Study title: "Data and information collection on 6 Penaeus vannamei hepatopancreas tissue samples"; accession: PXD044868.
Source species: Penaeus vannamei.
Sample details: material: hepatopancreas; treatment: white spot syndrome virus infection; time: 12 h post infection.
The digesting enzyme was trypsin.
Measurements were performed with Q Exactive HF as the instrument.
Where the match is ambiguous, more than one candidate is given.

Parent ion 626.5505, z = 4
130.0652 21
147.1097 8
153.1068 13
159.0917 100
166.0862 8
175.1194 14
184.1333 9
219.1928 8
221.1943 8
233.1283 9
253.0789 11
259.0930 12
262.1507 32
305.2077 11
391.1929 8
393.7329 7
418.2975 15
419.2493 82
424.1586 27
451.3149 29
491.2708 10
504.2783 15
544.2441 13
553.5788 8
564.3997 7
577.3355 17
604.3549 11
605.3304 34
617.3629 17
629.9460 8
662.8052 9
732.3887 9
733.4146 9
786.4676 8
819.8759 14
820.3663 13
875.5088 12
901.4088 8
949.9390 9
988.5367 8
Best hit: [iTRAQ8plex]-NWPYGAWPASGEIDILESR, carrying a calcium ion in place of two protons (+37.947 Da) at an undetermined site (90%)
Observed mass: 2502.173 Da
Matched peaks: imm. W (159.0917); b2 (605.3304); y2 (262.1507); y5 (617.3629); a2 (577.3355); y4 (504.2783); y15++ (819.8759); y1 (175.1194); y6 (732.3887); y12++ (662.8052); y17++ (949.9390); y16++ (901.4088); y3 (391.1929)